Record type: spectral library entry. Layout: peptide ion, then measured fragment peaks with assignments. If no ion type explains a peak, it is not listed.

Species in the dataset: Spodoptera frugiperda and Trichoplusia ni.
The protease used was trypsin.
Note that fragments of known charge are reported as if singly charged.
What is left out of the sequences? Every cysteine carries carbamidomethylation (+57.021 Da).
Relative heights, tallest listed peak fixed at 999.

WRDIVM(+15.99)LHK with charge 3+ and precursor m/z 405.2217
> 129.102 117 [y1-H2O];
> 130.087 155 [y1-NH3];
> 147.113 171 [y1];
> 159.092 122 [imm(W)];
> 199.131 31 [y3(2+)];
> 221.099 137 [b3-NH3(2+)];
> 223.158 22 [int(LH-CO)];
> 229.611 95 [b3(2+)];
> 251.150 155 [int(LH)];
> 266.161 187 [y2-H2O];
> 284.172 312 [y2];
> 322.184 28 [y5(2+)];
> 326.161 46 [b2-NH3];
> 383.889 35 [precursor-CH4SO(3+)];
> 397.256 110 [y3];
> 398.185 85 [int(M(+15.99)LH)];
> 441.188 130 [b3-NH3];
> 458.216 999 [b3];
> 480.294 335 [y4-CH4SO];
> 526.280 313 [y4-H2O];
> 543.307 203 [a4];
> 544.294 286 [y4];
> 554.273 122 [b4-NH3];
> 571.298 844 [b4];
> 579.362 73 [y5-CH4SO];
> 642.373 81 [a5];
> 643.363 94 [y5];
> 670.367 217 [b5]
ID confidence: 98%

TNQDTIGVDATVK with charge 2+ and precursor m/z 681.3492
> 129.102 16 [y1-H2O];
> 130.086 12 [y1-NH3];
> 147.113 79 [y1];
> 188.102 31 [a2];
> 198.086 32 [b2-H2O];
> 199.071 74 [b2-NH3];
> 216.098 273 [b2];
> 217.081 10 [int(DT)];
> 243.108 46 [int(NQ)];
> 244.092 58 [int(QD)];
> 246.182 57 [y2];
> 272.125 15 [int(GVD)];
> 326.147 10 [b3-H2O];
> 327.131 104 [b3-NH3];
> 343.161 16 [int(GVDA)];
> 344.158 80 [b3];
> 345.140 15 [int(QDT)];
> 347.229 100 [y3];
> 358.136 33 [int(NQD)];
> 387.187 30 [int(DTIG)];
> 400.254 13 [y4-H2O];
> 418.268 147 [y4];
> 442.157 81 [b4-NH3];
> 459.183 82 [b4];
> 533.293 210 [y5];
> 542.218 42 [b5-H2O];
> 543.203 91 [b5-NH3];
> 560.229 29 [b5];
> 632.364 91 [y6];
> 655.310 45 [b6-H2O];
> 671.374 16 [y7-H2O];
> 672.830 16 [precursor-NH3(2+)];
> 689.383 999 [y7];
> 802.468 383 [y8];
> 885.505 28 [y9-H2O];
> 903.516 449 [y9];
> 1000.535 86 [y10-H2O];
> 1018.543 553 [y10];
> 1128.590 212 [y11-H2O];
> 1129.574 217 [y11-NH3];
> 1146.604 233 [y11]
ID confidence: 99%

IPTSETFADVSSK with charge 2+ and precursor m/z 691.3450
> 129.101 42 [y1-H2O];
> 130.085 25 [y1-NH3];
> 147.114 61 [y1];
> 171.076 11 [int(TS-H2O)];
> 171.113 150 [int(PT-CO)];
> 181.097 27 [int(PT-H2O)];
> 183.149 115 [a2];
> 187.070 11 [int(AD)];
> 189.087 14 [int(TS)];
> 199.108 160 [int(PT)];
> 211.144 91 [b2];
> 216.135 15 [y2-H2O];
> 234.145 99 [y2];
> 268.129 40 [int(PTS-H2O)];
> 286.139 30 [int(PTS)];
> 300.120 24 [int(TSE-H2O)];
> 312.192 33 [b3];
> 318.130 16 [int(TSE)];
> 321.177 124 [y3];
> 334.137 27 [int(FAD)];
> 415.182 76 [int(PTSE)];
> 420.246 181 [y4];
> 435.187 36 [int(TFAD)];
> 516.231 35 [int(PTSET)];
> 526.749 13 [y10-H2O(2+)];
> 528.266 22 [b5];
> 535.271 89 [y5];
> 577.272 12 [y11-H2O(2+)];
> 606.310 127 [y6];
> 663.296 11 [int(PTSETF)];
> 753.380 211 [y7];
> 854.427 318 [y8];
> 962.444 68 [b9];
> 983.472 182 [y9];
> 1052.486 81 [y10-H2O];
> 1070.502 684 [y10];
> 1153.545 79 [y11-H2O];
> 1171.549 692 [y11];
> 1250.593 121 [y12-H2O];
> 1268.601 999 [y12];
> 1381.693 195 [precursor]
ID confidence: 99%

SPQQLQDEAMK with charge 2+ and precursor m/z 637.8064
> 129.102 133 [y1-H2O];
> 130.086 151 [y1-NH3];
> 147.113 265 [y1];
> 157.098 500 [a2];
> 185.093 240 [b2];
> 226.118 226 [int(PQ)];
> 278.153 187 [y2];
> 295.140 135 [b3-H2O];
> 313.152 126 [b3];
> 316.114 64 [int(DEA)];
> 349.191 202 [y3];
> 354.178 161 [int(PQQ)];
> 423.200 40 [b4-H2O];
> 441.211 180 [b4];
> 478.231 287 [y4];
> 545.770 44 [y9(2+)];
> 554.292 145 [b5];
> 593.258 259 [y5];
> 703.317 56 [y6-H2O];
> 704.293 228 [y6-NH3];
> 721.320 503 [y6];
> 834.401 999 [y7];
> 944.451 135 [y8-H2O];
> 945.434 444 [y8-NH3];
> 962.465 849 [y8];
> 1072.508 447 [y9-H2O];
> 1170.551 332 [y10-NH3];
> 1187.573 726 [y10]
ID confidence: 99%